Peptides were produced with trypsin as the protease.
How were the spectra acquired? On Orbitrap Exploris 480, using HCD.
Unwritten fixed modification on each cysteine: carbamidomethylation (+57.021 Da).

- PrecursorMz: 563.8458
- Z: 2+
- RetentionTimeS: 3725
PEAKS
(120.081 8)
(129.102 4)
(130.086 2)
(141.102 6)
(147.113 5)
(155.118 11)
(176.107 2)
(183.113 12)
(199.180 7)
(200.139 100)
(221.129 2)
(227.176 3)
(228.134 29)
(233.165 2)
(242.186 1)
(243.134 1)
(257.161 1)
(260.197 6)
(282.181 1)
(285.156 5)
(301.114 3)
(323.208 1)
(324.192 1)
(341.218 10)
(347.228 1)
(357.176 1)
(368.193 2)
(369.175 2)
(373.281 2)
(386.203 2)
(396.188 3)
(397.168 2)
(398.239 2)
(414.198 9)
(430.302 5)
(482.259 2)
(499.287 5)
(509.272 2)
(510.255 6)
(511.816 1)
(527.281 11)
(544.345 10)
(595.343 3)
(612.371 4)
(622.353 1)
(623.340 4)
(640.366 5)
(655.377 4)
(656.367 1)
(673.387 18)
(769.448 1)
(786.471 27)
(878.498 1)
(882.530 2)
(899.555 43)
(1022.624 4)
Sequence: NILIENGILK
How sure: 99%
Elemental formula: C51H91N13O15
Theoretical neutral mass: 1125.6758 Da
Intensity explained: 74%
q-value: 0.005
Observed mass: 1125.677 Da
Residues whose order the peaks leave open: N1-I2
Peak identities: y1 at 147.113; y2 at 260.197; y3 at 373.281; y4 at 430.302; y5 at 544.345; y6 at 673.387; y7 at 786.471; y8 at 899.555; b2 at 228.134; b3 at 341.218; y1-H2O at 129.102; y1-NH3 at 130.086; y2-H2O at 242.186; y6-H2O at 655.377; y6-NH3 at 656.367; y7-NH3 at 769.448; y8-NH3 at 882.530; b3-H2O at 323.208; b3-NH3 at 324.192; a2 at 200.139; internal IL-CO at 199.180; internal IL at 227.176; internal IE at 243.134; internal NGI at 285.156; internal ENG at 301.114; internal IEN at 357.176; internal NGIL at 398.239; internal IENG at 414.198